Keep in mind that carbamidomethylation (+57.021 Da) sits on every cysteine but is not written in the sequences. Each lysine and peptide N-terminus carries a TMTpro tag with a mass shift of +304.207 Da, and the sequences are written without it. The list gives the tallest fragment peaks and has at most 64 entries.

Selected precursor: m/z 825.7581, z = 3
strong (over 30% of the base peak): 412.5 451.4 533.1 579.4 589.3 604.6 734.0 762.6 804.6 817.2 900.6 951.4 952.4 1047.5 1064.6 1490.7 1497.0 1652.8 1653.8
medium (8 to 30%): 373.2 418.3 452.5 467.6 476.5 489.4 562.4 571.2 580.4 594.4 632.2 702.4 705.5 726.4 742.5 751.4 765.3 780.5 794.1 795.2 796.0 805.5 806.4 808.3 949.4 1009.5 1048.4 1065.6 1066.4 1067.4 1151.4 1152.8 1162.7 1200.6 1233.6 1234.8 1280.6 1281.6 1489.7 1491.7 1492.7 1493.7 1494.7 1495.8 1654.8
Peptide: PM[+15.9949]DTSVLSEEGGEPFQK, 98%
Molecular formula: C95[13C]14H173N21[15N]4O37S; Calculated monoisotopic mass: 2474.2496 Da; Intensity explained: 41%; Cleavages seen: 12 of 16; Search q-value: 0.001; Taxon: Homo sapiens
Fragment annotation: 451.4 y(1), 579.4 y(2), 726.4 y(3), 412.5 y(4)(2+), 1009.5 y(6), 1066.4 y(7), 765.3 b(4), 951.4 b(6), 1064.6 b(7), 1151.4 b(8), 1280.6 b(9), 705.5 b(10)(2+), 734.0 b(11)(2+), 762.6 b(12)(2+), 1652.8 b(13), 949.4 b(15)(2+), 806.4 y(4)-NH3, 452.5 y(1) isotope, 580.4 y(2) isotope, 1065.6 b(7) isotope, 1067.4 y(7) isotope, 1281.6 b(9) isotope, 1653.8 b(13) isotope

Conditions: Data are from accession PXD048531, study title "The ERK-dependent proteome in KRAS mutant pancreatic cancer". Origin (species): Homo sapiens. The proteins were cleaved with trypsin. Setup: Orbitrap Fusion Lumos, CID. Low-resolution MS/MS; allow 0.5 m/z on fragment masses.